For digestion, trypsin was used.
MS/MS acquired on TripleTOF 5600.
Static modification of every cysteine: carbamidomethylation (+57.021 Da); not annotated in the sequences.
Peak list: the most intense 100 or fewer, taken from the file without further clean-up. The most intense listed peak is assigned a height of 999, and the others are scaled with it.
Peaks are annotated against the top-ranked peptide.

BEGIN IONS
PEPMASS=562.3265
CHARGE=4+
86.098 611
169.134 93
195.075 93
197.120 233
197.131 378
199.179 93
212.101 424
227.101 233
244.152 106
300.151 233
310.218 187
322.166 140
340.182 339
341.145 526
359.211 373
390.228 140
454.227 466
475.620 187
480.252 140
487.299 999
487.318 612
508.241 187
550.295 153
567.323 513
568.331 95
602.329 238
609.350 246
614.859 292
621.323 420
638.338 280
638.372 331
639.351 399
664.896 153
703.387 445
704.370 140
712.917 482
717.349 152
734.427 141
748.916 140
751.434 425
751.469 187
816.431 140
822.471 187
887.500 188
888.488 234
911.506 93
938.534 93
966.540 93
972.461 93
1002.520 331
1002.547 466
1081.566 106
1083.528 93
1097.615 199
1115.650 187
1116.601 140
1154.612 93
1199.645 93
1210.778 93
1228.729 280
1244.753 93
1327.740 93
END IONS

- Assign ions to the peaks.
  487.299 y4 | 244.152 y4++ | 602.329 y5 | 703.387 y6 | 887.500 y8 | 1002.520 y9 | 614.859 y11++ | 1327.740 y12 | 712.917 y13++ | 212.101 b2 | 341.145 b3 | 454.227 b4 | 567.323 b5 | 638.338 b6 | 751.434 b7 | 822.471 b8 | 1244.753 b12 | 1097.615 y10-H2O | 195.075 b2-NH3 | 550.295 b5-NH3 | 621.323 b6-NH3 | 227.101 PE internal | 86.098 Imm-L/I | 568.331 b5 M+1

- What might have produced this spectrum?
  NPEILAIAPVLLDALTDPSRK
Est. probability: 0.99

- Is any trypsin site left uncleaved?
  Total missed: 1 (after R20).

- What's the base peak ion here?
  The peak at m/z 487.299 is assigned to y4, which represents the last 4 residues (PSRK), charge 1+.